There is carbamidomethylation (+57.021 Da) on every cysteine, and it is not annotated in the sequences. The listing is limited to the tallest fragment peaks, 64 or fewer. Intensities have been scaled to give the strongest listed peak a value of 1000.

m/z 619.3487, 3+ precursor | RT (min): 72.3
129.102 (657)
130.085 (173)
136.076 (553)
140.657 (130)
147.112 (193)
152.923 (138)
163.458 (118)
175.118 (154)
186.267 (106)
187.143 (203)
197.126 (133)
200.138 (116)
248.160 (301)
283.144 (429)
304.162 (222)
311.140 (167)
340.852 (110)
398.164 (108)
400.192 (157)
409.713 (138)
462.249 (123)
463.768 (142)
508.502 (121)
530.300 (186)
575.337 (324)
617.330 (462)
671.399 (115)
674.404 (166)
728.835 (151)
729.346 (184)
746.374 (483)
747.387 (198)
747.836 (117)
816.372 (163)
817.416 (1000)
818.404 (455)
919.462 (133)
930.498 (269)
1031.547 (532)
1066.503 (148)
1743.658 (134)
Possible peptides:
* NKKNNILTIAESLNQR (90%)
Modifications: none
Calculated mass: 1855.0276 Da
Mass error: -1.8 ppm
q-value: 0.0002
Source protein: Phytanoyl-CoA dioxygenase (BATR1942_20830, A0ABM5M4N1)
Residues whose order the peaks leave open: N1-L7, L13-Q15
Fragment ions:
- 175.118: y_1
- 400.192: y_3-NH3
- 463.768: b_8++
- 530.300: y_4
- 617.330: y_5
- 729.346: y_6-NH3
- 746.374: y_6
- 817.416: y_7
- 930.498: y_8
- 1031.547: y_9

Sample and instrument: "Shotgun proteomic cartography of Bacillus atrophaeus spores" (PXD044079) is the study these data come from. The origin of the sample is Bacillus atrophaeus ATCC 9372. Conditions of this sample: strain: ATCC 9372; material: spores; extract: SDS-PAGE single band, trypsin digest. enzyme=trypsin. Spectra were acquired on Q Exactive HF.